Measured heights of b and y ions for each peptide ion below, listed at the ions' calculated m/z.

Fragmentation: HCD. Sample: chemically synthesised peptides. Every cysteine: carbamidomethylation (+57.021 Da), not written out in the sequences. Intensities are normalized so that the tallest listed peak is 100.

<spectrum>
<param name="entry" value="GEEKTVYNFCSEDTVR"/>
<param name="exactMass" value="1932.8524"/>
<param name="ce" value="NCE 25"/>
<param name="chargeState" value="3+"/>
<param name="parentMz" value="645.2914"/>
<mz>175.119 187.071 274.187 316.114 353.672 375.235 404.198 433.687 444.209 461.219 490.262 507.221 534.753 545.257 564.243 614.769 619.305 644.325 706.337 807.388 809.880 866.367 874.401 921.431 1013.436 1068.500 1127.479 1228.530</mz>
<intensity>5 12 3 3 4 8 1 22 3 13 19 19 23 3 5 4 26 19 100 19 4 68 10 37 15 15 4 1</intensity>
<annotation>"y1" "b2" "y2" "b3" "y6^2" "y3" "b7^2" "y7^2" "b4" "b8^2" "y4" "y8^2" "b9^2" "b5" "y9^2" "b10^2" "y5" "b6" "y6" "b7" "y13^2" "y7" "y14^2" "b8" "y8" "b9" "y9" "b10"</annotation>
</spectrum>

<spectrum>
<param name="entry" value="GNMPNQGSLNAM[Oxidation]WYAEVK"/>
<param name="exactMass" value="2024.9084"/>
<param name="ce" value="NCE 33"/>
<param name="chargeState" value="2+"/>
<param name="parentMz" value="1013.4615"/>
<mz>147.113 172.072 246.181 303.112 375.224 446.261 514.208 609.324 642.266 699.288 756.861 786.320 795.404 813.883 862.409 927.929 942.439 1013.476 1127.519 1240.603 1327.635 1384.657 1512.715 1723.811</mz>
<intensity>44 100 84 24 36 95 7 72 13 3 4 4 61 7 73 11 32 89 49 17 21 48 4 3</intensity>
<annotation>"y1" "b2" "y2" "b3" "y3" "y4" "b5" "y5" "b6" "b7" "y13^2" "b8" "y6" "y14^2" "y15^2" "y16^2" "y7" "y8" "y9" "y10" "y11" "y12" "y13" "y15"</annotation>
</spectrum>

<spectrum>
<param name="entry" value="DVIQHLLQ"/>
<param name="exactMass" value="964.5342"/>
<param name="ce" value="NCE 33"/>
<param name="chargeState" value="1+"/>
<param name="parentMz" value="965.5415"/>
<mz>147.076 215.103 260.160 328.187 373.245 456.245 510.303 593.304 638.362 706.388 751.446 819.472</mz>
<intensity>7 18 5 23 2 17 33 100 5 74 3 21</intensity>
<annotation>"y1" "b2" "y2" "b3" "y3" "b4" "y4" "b5" "y5" "b6" "y6" "b7"</annotation>
</spectrum>

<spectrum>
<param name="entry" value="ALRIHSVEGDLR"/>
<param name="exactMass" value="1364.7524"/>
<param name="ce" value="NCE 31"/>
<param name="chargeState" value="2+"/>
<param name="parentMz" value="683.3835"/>
<mz>175.119 185.128 288.203 341.230 460.251 539.786 775.394 777.473 906.516 912.453 1025.537 1078.564 1191.648</mz>
<intensity>8 1 100 5 4 5 4 1 5 5 4 59 2</intensity>
<annotation>"y1" "b2" "y2" "b3" "y4" "b10^2" "y7" "b7" "b8" "y8" "y9" "b10" "b11"</annotation>
</spectrum>

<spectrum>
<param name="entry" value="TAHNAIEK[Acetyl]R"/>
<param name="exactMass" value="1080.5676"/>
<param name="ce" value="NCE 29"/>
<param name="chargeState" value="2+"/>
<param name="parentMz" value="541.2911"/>
<mz>173.092 175.119 310.151 345.224 424.194 455.249 474.267 490.767 495.231 587.351 608.315 658.388 737.358 772.431 909.490</mz>
<intensity>2 7 25 5 7 100 12 9 7 17 4 30 2 50 6</intensity>
<annotation>"b2" "y1" "b3" "y2" "b4" "y7^2" "y3" "y8^2" "b5" "y4" "b6" "y5" "b7" "y6" "y7"</annotation>
</spectrum>

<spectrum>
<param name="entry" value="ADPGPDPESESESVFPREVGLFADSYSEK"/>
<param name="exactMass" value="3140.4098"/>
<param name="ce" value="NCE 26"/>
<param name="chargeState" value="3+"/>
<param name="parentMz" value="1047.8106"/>
<mz>341.146 363.187 613.283 799.396 965.981 1030.502 1074.018 1172.042 1182.056 1295.103</mz>
<intensity>10 10 30 20 10 20 20 20 20 100</intensity>
<annotation>"b4" "y3" "y5" "y14^2" "y17^2" "y18^2" "y19^2" "b22^2" "y21^2" "y23^2"</annotation>
</spectrum>

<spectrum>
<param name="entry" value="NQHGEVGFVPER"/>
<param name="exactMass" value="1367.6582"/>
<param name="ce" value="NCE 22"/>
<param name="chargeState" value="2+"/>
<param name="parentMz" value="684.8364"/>
<mz>175.119 243.109 380.168 401.214 437.189 500.283 563.786 566.232 627.815 647.351 665.300 704.373 722.322 803.441 869.390 932.484 968.458 989.505 1126.564 1194.554</mz>
<intensity>4 12 19 33 4 8 100 10 6 3 17 22 3 10 7 6 25 28 20 3</intensity>
<annotation>"y1" "b2" "b3" "y3" "b4" "y4" "y10^2" "b5" "y11^2" "y5" "b6" "y6" "b7" "y7" "b8" "y8" "b9" "y9" "y10" "b11"</annotation>
</spectrum>

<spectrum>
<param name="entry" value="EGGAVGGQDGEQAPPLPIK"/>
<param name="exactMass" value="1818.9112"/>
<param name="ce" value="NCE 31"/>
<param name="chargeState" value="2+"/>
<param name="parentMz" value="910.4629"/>
<mz>147.113 187.071 244.093 260.197 315.130 357.250 414.198 470.334 471.220 567.386 656.300 664.439 735.476 771.327 863.535 957.391 992.578 1049.599 1085.449 1156.487 1164.626 1292.684 1349.706 1406.727 1505.796</mz>
<intensity>9 2 12 3 31 47 6 3 1 8 2 100 14 3 6 1 3 13 1 4 13 4 10 34 5</intensity>
<annotation>"y1" "b2" "b3" "y2" "b4" "y3" "b5" "y4" "b6" "y5" "b8" "y6" "y7" "b9" "y8" "b11" "y9" "y10" "b12" "b13" "y11" "y12" "y13" "y14" "y15"</annotation>
</spectrum>